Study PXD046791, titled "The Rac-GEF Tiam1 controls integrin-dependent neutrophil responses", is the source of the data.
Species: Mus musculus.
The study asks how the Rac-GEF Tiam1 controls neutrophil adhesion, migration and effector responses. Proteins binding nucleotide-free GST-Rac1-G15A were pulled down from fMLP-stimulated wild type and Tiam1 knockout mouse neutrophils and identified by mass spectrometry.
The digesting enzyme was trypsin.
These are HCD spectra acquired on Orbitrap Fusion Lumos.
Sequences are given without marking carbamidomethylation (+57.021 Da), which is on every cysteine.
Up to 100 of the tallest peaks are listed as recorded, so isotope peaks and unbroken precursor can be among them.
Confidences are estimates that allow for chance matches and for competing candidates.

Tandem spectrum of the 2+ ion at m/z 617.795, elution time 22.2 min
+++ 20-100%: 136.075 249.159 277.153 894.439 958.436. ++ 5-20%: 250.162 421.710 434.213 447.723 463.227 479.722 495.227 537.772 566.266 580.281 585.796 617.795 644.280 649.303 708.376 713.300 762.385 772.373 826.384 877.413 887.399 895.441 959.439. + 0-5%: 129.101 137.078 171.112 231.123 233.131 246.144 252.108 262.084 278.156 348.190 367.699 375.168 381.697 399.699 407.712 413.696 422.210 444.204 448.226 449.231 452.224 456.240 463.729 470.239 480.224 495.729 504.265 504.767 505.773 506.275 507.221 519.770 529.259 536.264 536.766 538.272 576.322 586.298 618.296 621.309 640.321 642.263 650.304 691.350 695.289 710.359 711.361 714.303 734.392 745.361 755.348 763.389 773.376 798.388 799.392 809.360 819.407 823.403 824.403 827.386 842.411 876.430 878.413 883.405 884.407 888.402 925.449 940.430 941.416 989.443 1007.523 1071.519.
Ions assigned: y3 = 246.14; y5 = 507.22; y6 = 644.28; y7 = 772.37; y8 = 887.40; y8^2 = 444.20; y9 = 958.44; y9^2 = 479.72; y10 = 1071.52; y10^2 = 536.26; b2 = 277.15; b3 = 348.19; b7 = 842.41; b7^2 = 421.71; b8 = 989.44; b8^2 = 495.23; b10^2 = 580.28; y4-18 = 375.17; y7-64 = 708.38; y7-17 = 755.35; y8-64 = 823.40; y9-64 = 894.44; y9-18 = 940.43; y9-17 = 941.42; y9-64^2 = 447.72; y10-64 = 1007.52; y10-64^2 = 504.27; b6-18 = 710.36; b8-64 = 925.45; a2 = 249.16; p-64^2 = 585.80; p^2 = 617.80; internal LG = 171.11; internal HN = 252.11; internal NM(+15.99) = 262.08; internal ADKH = 452.22; Imm-Y = 136.08; Imm-Y 13C = 137.08; a2 13C = 250.16; b2 13C = 278.16; b7^2 13C = 422.21; y9-64^2 13C = 448.23; y9^2 13C = 480.22; b8^2 13C = 495.73; y10-64^2 13C = 504.77; y10^2 13C = 536.77; p-64^2 13C = 586.30; p^2 13C = 618.30; b6-18 13C = 711.36; y7 13C = 773.38; y8-64 13C = 824.40; y8 13C = 888.40; y9-64 13C = 895.44; y9 13C = 959.44
Proposed sequence: YIADKHNM(+15.99)LGG
Est. probability: 0.99
Theoretical neutral mass: 1233.5812 Da | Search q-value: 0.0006 | Residues whose order the peaks leave open: L9-G10